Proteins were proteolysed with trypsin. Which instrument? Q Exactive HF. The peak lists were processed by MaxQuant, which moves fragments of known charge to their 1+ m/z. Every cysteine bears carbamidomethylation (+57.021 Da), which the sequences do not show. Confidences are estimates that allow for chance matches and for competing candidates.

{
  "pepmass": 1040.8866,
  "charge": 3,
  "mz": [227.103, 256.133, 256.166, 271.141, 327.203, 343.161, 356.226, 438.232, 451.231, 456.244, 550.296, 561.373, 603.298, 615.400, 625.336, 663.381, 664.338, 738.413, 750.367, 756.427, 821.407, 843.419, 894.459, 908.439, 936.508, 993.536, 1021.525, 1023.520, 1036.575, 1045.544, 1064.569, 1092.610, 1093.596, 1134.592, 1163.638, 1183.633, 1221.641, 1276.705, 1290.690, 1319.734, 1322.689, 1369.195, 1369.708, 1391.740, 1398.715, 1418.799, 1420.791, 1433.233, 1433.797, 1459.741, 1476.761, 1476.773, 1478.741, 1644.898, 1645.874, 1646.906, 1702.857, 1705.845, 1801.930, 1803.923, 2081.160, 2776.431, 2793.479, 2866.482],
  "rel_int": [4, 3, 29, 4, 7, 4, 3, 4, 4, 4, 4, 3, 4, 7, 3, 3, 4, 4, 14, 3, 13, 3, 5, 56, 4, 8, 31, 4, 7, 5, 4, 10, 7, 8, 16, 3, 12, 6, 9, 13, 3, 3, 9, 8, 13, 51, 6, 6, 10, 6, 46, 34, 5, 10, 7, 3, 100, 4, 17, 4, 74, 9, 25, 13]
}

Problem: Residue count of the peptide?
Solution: The peptide is 30 residues long.

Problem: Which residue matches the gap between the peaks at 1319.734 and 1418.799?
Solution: Gap of 99.065 observed, consistent with residue mass 99.068 for valine (V).

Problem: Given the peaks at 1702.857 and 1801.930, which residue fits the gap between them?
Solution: The residue mass of valine (V) is 99.068, which matches the gap of 99.073.

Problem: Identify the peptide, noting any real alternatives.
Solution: AALAGGTTIIVDHVVPEPGTSLISAFNQWR, probability 0.99

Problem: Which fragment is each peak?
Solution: y4 (603.298); y5 +F (750.367); y6 +A (821.407); y7 +S (908.439); y8 +I (1021.525); y10 +SL (1221.641); y11 +T (1322.689); y13 +PG (1476.761); y15 +PE (1702.857); y16 +V (1801.930); y28³⁺ (993.536); b3 +AAL (256.166); b4 +A (327.203); b9 (756.427); b14 (1319.734); b15 +V (1418.799); b17 +PE (1644.898); y13-NH3 (1459.741); y15-NH3²⁺ (843.419); y26-H2O (2776.431); b8-H2O (625.336); b9-H2O (738.413); internal PE (227.103); internal PGTS (343.161); internal VDHV (451.231); internal PGTSL (456.244)